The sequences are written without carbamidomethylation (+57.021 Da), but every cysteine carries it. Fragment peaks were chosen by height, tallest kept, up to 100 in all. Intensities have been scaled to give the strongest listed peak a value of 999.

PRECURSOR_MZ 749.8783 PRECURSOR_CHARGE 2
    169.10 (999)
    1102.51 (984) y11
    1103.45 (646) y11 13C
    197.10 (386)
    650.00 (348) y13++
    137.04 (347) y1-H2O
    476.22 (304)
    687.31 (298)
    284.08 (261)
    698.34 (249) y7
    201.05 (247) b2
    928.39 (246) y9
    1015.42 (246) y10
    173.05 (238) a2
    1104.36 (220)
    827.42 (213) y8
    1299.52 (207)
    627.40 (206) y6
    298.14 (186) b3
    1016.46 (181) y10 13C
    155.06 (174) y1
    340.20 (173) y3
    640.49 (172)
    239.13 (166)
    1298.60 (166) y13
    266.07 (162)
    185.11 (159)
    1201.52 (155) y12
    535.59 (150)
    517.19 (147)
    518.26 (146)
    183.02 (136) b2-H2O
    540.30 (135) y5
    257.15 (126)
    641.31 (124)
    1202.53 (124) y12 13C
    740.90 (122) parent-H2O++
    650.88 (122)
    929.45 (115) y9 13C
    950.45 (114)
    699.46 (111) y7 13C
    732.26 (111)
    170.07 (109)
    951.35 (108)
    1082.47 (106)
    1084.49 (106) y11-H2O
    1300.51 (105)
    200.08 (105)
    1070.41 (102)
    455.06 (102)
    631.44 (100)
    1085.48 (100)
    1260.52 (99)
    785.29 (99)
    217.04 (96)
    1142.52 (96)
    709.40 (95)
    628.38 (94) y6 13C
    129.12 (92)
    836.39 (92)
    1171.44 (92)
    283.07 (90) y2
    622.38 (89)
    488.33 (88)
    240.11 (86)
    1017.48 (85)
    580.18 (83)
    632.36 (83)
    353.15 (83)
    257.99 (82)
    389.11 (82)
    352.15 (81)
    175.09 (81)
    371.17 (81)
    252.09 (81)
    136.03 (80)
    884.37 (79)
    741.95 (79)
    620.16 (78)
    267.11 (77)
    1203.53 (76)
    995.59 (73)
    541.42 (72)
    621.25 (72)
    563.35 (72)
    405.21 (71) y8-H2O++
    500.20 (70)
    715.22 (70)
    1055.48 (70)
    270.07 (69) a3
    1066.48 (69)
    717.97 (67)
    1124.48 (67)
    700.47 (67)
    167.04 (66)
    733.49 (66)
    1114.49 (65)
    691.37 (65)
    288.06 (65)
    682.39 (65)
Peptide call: AEPVSSTEASSLGQK[Label:13C(6)15N(2)]
Estimated confidence: secure
PTMs: a heavy SILAC label on K15 | Molecular formula: C55[13C]6H103N15[15N]2O26 | Monoisotopic mass: 1497.7402 Da | Organism: Homo sapiens | Measured neutral mass: 1497.742 Da

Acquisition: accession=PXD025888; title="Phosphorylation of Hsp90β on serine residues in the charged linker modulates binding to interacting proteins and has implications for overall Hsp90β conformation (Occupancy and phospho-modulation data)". Organism: Homo sapiens. The measurements were made on Orbitrap Fusion. Fragments were measured at unit resolution, so match them within 0.5 m/z.